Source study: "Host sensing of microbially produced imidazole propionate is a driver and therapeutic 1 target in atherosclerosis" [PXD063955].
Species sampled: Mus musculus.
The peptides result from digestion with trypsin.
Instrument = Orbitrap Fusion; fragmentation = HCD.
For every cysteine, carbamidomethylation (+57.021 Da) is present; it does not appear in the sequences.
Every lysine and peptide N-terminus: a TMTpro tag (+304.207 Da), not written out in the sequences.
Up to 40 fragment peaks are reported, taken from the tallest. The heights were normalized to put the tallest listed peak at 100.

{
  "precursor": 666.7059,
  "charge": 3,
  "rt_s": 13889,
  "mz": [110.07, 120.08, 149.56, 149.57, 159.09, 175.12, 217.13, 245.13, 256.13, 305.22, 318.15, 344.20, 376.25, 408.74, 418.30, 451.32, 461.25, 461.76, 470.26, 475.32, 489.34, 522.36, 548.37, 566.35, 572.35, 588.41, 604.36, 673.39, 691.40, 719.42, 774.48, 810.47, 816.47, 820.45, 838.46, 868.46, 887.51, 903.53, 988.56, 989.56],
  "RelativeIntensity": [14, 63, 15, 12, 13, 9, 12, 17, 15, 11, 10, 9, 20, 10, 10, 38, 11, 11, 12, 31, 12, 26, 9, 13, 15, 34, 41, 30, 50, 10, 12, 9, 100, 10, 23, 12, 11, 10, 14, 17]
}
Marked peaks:
- 175.12: y1 +R
- 572.35: y5
- 719.42: y6 +F
- 816.47: y7 +P
- 408.74: y7++
- 887.51: y8 +A
- 988.56: y9 +T
- 376.25: b1 +A
- 475.32: b2 +V
- 604.36: b3 +E
- 691.40: b4 +S
- 838.46: b5 +F
- 673.39: b4-H2O
- 820.45: b5-H2O
- 810.47: a5
- 217.13: PF-CO internal
- 245.13: PF internal
- 344.20: PFV internal
- 120.08: F immonium
- 305.22: whole tag
- 989.56: y9 13C
Best match: AVESFTATAPFVQIGR (99%)
Modifications: only the fixed ones; Elemental formula: C85[13C]7H145N21[15N]2O26; Share of listed intensity explained: 64%; Backbone bonds with an ion: 11 of 15; Termini: one end was not made by the enzyme